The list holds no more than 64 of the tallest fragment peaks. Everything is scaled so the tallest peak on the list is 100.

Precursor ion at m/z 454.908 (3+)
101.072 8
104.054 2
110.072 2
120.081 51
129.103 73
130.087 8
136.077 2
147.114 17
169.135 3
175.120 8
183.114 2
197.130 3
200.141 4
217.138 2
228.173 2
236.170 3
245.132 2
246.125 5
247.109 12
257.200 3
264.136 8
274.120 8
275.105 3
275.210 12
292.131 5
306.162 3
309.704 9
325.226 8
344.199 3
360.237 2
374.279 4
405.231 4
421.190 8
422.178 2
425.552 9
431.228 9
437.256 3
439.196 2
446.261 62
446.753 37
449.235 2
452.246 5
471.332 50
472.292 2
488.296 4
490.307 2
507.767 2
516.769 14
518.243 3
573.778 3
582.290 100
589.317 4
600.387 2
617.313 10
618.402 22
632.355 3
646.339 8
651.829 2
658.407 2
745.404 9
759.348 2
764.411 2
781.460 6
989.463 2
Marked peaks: [(175.120, "y1 +R"), (306.162, "y2 +M"), (405.231, "y3 +V"), (632.355, "y5 +NL"), (452.246, "y7++ +RD"), (516.769, "y8++ +E"), (582.290, "y9++ +M"), (646.339, "y10++ +K"), (431.228, "y10+++"), (200.141, "b2 +AK"), (507.767, "y8-H2O++"), (573.778, "y9-NH3++"), (183.114, "b2-NH3"), (449.235, "precursor-NH3+++"), (104.054, "imm(M)")]
Possible sequences:
#1 AKMERDNLVMR	firm
Modifications: none | Chemical formula: C55H99N19O17S2 | Monoisotopic mass: 1361.6908 Da | Matched intensity: 25% | Bonds covered: 8 of 10 | Taxon: Acididesulfobacillus acetoxydans | Residues whose order the peaks leave open: R5-D6, N7-L8
Probable second peptide in the scan: QYFPVKK, 2+, precursor 455.27. Ions: y1 147.114, y2 275.210, b2 292.131, y3 374.279, y4 471.332, y5 618.402, y6 781.460

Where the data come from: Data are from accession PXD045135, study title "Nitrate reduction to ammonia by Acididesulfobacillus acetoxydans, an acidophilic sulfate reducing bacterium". The origin of the sample is Acididesulfobacillus acetoxydans. The protein sample was treated with trypsin for digestion. Acquired on Orbitrap Exploris 480 with HCD.